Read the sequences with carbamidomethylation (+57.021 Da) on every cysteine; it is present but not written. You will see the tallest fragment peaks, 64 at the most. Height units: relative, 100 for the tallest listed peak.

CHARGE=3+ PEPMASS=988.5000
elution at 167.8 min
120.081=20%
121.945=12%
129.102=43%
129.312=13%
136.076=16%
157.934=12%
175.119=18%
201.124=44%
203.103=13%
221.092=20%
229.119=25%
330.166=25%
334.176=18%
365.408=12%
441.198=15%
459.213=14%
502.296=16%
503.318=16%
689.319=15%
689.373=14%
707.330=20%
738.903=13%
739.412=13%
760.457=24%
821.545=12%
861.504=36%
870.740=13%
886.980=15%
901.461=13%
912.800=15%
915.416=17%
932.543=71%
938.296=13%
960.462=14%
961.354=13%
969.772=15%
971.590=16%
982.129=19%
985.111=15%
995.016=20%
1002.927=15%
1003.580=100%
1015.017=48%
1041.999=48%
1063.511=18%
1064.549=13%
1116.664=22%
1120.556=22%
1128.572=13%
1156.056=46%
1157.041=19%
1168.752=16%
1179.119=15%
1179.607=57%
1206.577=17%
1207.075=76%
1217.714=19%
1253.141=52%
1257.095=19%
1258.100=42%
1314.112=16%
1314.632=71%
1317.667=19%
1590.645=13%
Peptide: DLTEFTQVVQHDTACTIAATASVVKEK picked at isotope +1 (tentative, 55%) or DLTEFTQ(+0.98)VVQHDTACTIAATASVVKEK (speculative, 35%)
Protein's organism: Homo sapiens | Precursor neutral mass: 2962.478 Da (M+1 peak)
Ions assigned for the first candidate:
120.081=20% [Imm-F]
121.945=12% [unassigned]
129.102=43% [y1-H2O]
129.312=13% [unassigned]
136.076=16% [unassigned]
157.934=12% [unassigned]
175.119=18% [unassigned]
201.124=44% [a2]
203.103=13% [unassigned]
221.092=20% [unassigned]
229.119=25% [b2]
330.166=25% [b3]
334.176=18% [unassigned]
365.408=12% [unassigned]
441.198=15% [b4-H2O]
459.213=14% [b4]
502.296=16% [y10 2+]
503.318=16% [y4]
689.319=15% [b6-H2O]
689.373=14% [y13 2+]
707.330=20% [b6]
738.903=13% [unassigned]
739.412=13% [unassigned]
760.457=24% [y7]
821.545=12% [unassigned]
861.504=36% [y8]
870.740=13% [unassigned]
886.980=15% [unassigned]
901.461=13% [y17 2+]
912.800=15% [unassigned]
915.416=17% [b16-NH3 2+]
932.543=71% [y9]
938.296=13% [unassigned]
960.462=14% [unassigned]
961.354=13% [unassigned]
969.772=15% [unassigned]
971.590=16% [unassigned]
982.129=19% [unassigned]
985.111=15% [unassigned]
995.016=20% [unassigned]
1002.927=15% [unassigned]
1003.580=100% [y10]
1015.017=48% [y19 2+]
1041.999=48% [unassigned]
1063.511=18% [unassigned]
1064.549=13% [y20 2+]
1116.664=22% [y11]
1120.556=22% [unassigned]
1128.572=13% [y21 2+]
1156.056=46% [unassigned]
1157.041=19% [unassigned]
1168.752=16% [unassigned]
1179.119=15% [y22 2+]
1179.607=57% [unassigned]
1206.577=17% [unassigned]
1207.075=76% [unassigned]
1217.714=19% [y12]
1253.141=52% [unassigned]
1257.095=19% [unassigned]
1258.100=42% [unassigned]
1314.112=16% [unassigned]
1314.632=71% [unassigned]
1317.667=19% [unassigned]
1590.645=13% [unassigned]

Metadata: The sample was prepared from Homo sapiens. Recorded for this sample: strain: K562; material: cytoplasmic fraction; extract: total protein; method: nanoLC-MS/MS Q Exactive Plus, data-dependent; fraction: unfractionated. Digestion: trypsin. Which fragmentation method? HCD.